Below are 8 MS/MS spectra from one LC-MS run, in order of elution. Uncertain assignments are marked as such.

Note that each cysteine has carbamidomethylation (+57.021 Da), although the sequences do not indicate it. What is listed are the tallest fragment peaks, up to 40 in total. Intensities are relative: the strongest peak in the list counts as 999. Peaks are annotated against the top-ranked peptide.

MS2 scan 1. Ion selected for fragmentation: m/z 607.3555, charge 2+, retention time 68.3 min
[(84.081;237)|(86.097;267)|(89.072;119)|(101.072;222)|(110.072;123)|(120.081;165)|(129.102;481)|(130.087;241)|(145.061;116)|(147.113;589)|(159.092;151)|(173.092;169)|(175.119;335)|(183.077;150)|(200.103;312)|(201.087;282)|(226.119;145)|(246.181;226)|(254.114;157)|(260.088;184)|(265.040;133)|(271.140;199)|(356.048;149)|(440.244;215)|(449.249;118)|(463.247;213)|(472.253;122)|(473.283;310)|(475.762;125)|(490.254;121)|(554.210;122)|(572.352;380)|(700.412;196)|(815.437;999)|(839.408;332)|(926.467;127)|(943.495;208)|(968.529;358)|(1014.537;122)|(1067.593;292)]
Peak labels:
147.113 y(1) +K
246.181 y(2) +V
449.249 b(9)(2+)
968.529 b(10) +A
1067.593 b(11) +V
129.102 y(1)-18
130.087 y(1)-17
440.244 b(9)-18(2+)
475.762 b(10)-18(2+)
84.081 imm K-17
86.097 imm L/I
101.072 imm Q
Rank 1: GRGQQLVASAVK 90%

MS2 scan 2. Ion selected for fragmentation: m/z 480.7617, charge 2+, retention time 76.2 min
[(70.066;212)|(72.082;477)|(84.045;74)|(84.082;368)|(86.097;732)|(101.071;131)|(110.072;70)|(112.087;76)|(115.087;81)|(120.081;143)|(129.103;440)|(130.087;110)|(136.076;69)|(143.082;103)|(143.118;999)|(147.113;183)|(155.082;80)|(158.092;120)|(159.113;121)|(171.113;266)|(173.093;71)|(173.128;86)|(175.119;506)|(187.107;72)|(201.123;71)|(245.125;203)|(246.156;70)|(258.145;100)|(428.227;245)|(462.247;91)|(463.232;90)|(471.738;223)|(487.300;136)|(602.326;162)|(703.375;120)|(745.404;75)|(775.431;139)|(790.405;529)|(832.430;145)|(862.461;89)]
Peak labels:
175.119 y(1) +R
246.156 y(2) +A
487.300 y(4) +QL
602.326 y(5) +D
703.375 y(6) +T
790.405 y(7) +S
171.113 b(2) +GI
258.145 b(3) +S
158.092 y(1)-17
143.118 a(2)
173.128 internal-IS-28
201.123 internal-IS
84.045 imm Q-17
86.097 imm L/I
101.071 imm Q
112.087 imm R-17
Rank 1: GISTDQLAR 99%

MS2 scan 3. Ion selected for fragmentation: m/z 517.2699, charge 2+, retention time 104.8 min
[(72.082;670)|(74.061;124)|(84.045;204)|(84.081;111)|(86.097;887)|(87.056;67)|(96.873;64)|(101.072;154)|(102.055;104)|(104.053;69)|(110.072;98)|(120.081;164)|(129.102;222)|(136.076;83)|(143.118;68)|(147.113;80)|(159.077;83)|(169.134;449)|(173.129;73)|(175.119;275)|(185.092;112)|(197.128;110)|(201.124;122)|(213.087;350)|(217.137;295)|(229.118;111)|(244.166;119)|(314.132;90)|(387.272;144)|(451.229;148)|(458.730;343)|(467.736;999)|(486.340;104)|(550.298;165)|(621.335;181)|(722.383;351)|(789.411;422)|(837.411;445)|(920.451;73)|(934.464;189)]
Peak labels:
175.119 y(1) +R
451.229 y(3) +FE
550.298 y(4) +V
621.335 y(5) +A
722.383 y(6) +T
837.411 y(7) +D
934.464 y(8) +P
467.736 y(8)(2+)
197.128 b(2) +VP
458.730 y(8)-18(2+)
169.134 a(2)
185.092 internal-PD-28
213.087 internal-PD
314.132 internal-PDT
72.082 imm V
74.061 imm T
84.045 imm E-18
102.055 imm E
120.081 imm F
Rank 1: VPDTAVFER 99%

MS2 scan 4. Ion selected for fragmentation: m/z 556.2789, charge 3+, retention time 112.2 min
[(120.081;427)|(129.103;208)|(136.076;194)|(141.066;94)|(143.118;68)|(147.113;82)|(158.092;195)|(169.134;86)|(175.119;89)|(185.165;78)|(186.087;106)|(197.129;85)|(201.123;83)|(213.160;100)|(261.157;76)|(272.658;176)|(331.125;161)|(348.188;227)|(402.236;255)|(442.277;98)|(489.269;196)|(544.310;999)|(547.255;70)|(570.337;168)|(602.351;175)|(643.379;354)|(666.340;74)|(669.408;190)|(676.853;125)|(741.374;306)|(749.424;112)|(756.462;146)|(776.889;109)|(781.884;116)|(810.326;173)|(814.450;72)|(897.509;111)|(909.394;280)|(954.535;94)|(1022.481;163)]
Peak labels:
147.113 y(1) +K
402.236 y(4) +PGT
489.269 y(5) +S
602.351 y(6) +I
749.424 y(7) +F
676.853 y(12)(2+)
741.374 y(13)(2+) +E
776.889 y(14)(2+) +A
186.087 b(2) +NA
129.103 y(1)-18
158.092 a(2)
120.081 imm F
Rank 1: NAEDRGQFFISPGTK 99%

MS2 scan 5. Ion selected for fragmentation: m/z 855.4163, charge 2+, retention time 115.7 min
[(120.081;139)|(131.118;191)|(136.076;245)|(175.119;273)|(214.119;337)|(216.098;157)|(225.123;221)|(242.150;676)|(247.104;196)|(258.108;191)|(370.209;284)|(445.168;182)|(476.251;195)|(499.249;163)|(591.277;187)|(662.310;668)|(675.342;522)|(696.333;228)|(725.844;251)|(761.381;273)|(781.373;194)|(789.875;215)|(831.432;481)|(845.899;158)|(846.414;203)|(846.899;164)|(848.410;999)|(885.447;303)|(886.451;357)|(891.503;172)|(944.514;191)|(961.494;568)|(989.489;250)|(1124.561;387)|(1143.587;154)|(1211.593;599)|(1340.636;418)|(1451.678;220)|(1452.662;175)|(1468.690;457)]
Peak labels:
476.251 y(5)
591.277 y(6) +D
662.310 y(7) +A
761.381 y(8) +V
848.410 y(9) +S
961.494 y(10) +L
1124.561 y(11) +Y
1211.593 y(12) +S
1340.636 y(13) +E
1468.690 y(14) +Q
242.150 b(2) +IQ
370.209 b(3) +Q
499.249 b(4) +E
1451.678 y(14)-17
725.844 y(14)-18(2+)
789.875 y(15)-18(2+)
225.123 b(2)-17
846.414 precursor-18(2+)
846.899 precursor-17(2+)
216.098 internal-SGA
258.108 internal-QE
136.076 imm Y
Rank 1: IQQESYLSVADNSGAK 90%

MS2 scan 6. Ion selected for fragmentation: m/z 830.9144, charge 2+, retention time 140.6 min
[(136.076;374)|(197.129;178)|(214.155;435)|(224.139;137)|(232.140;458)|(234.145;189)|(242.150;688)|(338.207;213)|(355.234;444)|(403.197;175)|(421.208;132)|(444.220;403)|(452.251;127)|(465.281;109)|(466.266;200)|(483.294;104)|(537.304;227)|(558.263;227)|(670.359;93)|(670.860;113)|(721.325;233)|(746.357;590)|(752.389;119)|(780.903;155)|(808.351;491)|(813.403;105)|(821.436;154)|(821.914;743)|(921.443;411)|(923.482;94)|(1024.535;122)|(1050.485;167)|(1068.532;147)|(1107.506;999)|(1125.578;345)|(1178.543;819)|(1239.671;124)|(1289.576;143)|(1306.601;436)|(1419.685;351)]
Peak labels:
232.140 y(2) +GR
444.220 y(4) +PD
558.263 y(5) +N
721.325 y(6) +Y
808.351 y(7) +S
921.443 y(8) +L
1050.485 y(9) +E
1107.506 y(10) +G
1178.543 y(11) +A
1306.601 y(12) +Q
1419.685 y(13) +L
242.150 b(2) +QL
355.234 b(3) +L
483.294 b(4) +Q
1289.576 y(12)-17
224.139 b(2)-18
338.207 b(3)-17
465.281 b(4)-18
466.266 b(4)-17
537.304 b(5)-17
923.482 b(9)-17
214.155 a(2)
821.914 precursor-18(2+)
136.076 imm Y
Rank 1: QLLQAGELSYNPDGR 90%
Probably mixed in: VGYTITTDKLDAFSK, 2+, precursor 829.94. Ions: y(2) 234.145, b(4) 421.208, y(4) 452.251, y(9) 1024.535, y(10) 1125.578

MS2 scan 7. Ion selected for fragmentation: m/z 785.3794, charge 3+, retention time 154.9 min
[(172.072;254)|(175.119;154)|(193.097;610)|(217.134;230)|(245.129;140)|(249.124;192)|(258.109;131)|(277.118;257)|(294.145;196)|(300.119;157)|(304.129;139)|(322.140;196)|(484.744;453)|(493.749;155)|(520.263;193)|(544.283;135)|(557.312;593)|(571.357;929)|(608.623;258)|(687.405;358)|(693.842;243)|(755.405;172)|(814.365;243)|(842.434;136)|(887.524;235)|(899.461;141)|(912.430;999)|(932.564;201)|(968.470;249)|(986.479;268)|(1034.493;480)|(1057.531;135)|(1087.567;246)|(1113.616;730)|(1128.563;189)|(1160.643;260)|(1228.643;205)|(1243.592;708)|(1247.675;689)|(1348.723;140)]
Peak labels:
1087.567 y(11)
544.283 y(11)(2+)
693.842 y(14)(2+) +PSD
968.470 b(8)
Rank 1: EIEQEPLEPSDPADSVSLGDVK 60%

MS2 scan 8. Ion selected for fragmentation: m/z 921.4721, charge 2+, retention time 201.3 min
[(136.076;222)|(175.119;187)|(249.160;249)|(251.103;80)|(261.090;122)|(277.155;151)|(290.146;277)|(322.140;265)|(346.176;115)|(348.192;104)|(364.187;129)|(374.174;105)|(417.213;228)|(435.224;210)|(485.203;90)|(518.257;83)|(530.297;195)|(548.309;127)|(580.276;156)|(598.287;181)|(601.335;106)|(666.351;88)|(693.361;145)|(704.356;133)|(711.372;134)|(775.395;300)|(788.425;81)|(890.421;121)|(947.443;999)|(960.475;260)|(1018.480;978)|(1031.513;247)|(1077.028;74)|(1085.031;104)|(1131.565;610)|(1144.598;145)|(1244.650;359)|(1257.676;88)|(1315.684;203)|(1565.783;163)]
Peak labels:
175.119 y(1) +R
290.146 y(2) +D
518.257 y(4) +LD
704.356 y(6) +SV
775.395 y(7) +A
890.421 y(8) +D
947.443 y(9) +G
1018.480 y(10) +A
1131.565 y(11) +L
1244.650 y(12) +L
1315.684 y(13) +A
1565.783 y(15) +SY
277.155 b(2) +YI
364.187 b(3) +S
598.287 b(5) +YA
711.372 b(6) +L
346.176 b(3)-18
580.276 b(5)-18
693.361 b(6)-18
249.160 a(2)
251.103 internal-SY
322.140 internal-SYA
348.192 internal-YAL
435.224 internal-ISYA
136.076 imm Y
Rank 1: YISYALLAGDASVLDDR 99%

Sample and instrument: Recorded for this sample: organism: Synechococcus; treatment: cyanophage infection. Cleavage enzyme: trypsin. Fragmentation was carried out by HCD, with Q Exactive as the instrument.